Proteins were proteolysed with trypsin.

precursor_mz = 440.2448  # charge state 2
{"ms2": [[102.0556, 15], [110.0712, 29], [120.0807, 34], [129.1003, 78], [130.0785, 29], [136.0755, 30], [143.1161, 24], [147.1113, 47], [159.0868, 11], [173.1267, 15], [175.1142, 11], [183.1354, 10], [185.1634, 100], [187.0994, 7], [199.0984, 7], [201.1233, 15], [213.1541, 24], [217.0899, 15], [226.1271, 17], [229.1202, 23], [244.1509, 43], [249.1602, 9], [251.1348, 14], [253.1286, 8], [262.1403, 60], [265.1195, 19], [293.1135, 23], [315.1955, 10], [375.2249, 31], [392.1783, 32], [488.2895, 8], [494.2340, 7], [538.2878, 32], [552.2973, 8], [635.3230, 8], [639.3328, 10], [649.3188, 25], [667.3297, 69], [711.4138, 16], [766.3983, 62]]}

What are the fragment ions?
a_2	185.16
y_5	667.33
y_6	766.40
y_2	262.14
y_1	147.11
y_4	538.29
y_3	375.22
imm Y	136.08
y_5-18	649.32
EY internal	293.11
VE internal	229.12
EY-28 internal	265.12
imm E	102.06
VE-28 internal	201.12

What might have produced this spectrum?
IVEYIDK
Chance of being right: 99%

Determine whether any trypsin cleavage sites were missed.
The peptide contains none.

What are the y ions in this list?
y1, y2, y3, y4, y5 and y6.

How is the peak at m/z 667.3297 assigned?
At m/z 667.3297 the ion is y_5, which denotes the last 5 residues (EYIDK), charge 1+.

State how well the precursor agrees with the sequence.
Calc. m/z 440.2447, error +0.1 ppm.